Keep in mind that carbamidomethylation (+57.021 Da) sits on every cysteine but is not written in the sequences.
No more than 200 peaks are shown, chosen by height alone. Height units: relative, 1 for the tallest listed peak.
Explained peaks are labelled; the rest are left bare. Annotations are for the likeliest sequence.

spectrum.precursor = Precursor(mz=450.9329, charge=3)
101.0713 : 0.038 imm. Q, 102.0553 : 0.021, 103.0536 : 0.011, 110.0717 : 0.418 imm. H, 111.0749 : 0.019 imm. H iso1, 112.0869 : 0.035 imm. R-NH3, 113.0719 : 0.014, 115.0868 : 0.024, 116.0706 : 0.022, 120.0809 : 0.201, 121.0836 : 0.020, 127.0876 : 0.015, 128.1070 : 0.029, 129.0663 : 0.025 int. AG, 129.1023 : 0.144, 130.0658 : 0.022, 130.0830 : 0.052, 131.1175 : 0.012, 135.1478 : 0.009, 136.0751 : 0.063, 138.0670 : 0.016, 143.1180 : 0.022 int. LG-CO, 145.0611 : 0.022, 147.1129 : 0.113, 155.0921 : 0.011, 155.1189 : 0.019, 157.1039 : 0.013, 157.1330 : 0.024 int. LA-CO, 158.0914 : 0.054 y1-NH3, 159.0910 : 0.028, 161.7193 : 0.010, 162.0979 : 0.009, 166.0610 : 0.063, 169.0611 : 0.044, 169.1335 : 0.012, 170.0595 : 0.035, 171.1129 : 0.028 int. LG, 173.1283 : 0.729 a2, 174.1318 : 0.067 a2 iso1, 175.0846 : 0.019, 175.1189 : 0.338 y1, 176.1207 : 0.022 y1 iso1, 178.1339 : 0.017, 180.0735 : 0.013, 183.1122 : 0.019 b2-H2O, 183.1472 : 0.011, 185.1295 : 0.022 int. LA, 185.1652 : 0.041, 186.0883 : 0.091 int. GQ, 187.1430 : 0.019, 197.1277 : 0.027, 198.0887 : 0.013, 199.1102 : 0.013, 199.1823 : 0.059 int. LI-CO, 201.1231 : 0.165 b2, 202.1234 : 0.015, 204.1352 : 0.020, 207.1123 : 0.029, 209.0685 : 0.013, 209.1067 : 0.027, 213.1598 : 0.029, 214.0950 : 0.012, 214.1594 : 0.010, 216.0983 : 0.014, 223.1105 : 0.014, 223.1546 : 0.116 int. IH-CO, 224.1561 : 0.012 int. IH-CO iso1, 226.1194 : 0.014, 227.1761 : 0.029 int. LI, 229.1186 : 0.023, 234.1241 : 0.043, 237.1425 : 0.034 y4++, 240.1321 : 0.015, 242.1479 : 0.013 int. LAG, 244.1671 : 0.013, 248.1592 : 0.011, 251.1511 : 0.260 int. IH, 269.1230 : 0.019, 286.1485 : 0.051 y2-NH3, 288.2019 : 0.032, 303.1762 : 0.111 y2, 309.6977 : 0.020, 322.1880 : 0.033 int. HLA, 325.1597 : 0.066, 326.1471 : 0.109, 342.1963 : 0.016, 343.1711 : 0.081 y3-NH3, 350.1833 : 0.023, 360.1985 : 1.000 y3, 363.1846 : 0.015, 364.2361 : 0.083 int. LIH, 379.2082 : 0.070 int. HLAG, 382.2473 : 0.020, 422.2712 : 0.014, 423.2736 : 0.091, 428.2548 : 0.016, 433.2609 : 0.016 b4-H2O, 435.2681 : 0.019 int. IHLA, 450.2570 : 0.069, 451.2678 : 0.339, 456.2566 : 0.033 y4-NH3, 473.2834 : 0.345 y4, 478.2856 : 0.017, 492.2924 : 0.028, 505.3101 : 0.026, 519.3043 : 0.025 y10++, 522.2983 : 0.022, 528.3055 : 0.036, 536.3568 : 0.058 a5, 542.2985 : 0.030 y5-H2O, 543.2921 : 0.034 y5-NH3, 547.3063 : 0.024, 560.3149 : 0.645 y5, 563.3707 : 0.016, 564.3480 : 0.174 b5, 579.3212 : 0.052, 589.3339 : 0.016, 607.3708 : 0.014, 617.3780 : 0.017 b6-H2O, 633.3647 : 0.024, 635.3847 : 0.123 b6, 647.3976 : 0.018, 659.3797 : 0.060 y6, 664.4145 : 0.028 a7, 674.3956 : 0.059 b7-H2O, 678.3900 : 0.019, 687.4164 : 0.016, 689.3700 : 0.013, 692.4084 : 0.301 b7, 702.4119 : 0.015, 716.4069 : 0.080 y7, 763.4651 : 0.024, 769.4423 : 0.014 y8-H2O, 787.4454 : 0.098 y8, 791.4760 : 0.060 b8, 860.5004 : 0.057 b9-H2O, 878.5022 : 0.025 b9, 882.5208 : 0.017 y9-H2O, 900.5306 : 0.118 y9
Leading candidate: SLIHLAGVSLGQR
How sure: 99%
Other possibilities: none
Mods: none
Mass error: -0.8 ppm
Matched intensity: 70%
From protein: DNA (cytosine-5)-methyltransferase 1 (Dnmt1, Q9Z330)
Protein positions: 589-601
Taxon: Rattus norvegicus

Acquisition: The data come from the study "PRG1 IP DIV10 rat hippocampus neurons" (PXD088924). The specimen is from Rattus norvegicus. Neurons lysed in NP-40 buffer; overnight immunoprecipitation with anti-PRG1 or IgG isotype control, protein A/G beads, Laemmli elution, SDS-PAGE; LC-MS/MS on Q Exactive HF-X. Experimental condition: material: primary hippocampal neurons, immunoprecipitate; time: 10 days in vitro. The peptides come from proteins digested with trypsin. The mass spectrometer used for acquisition was Q Exactive HF-X. The peak lists were processed by MaxQuant, which moves fragments of known charge to their 1+ m/z.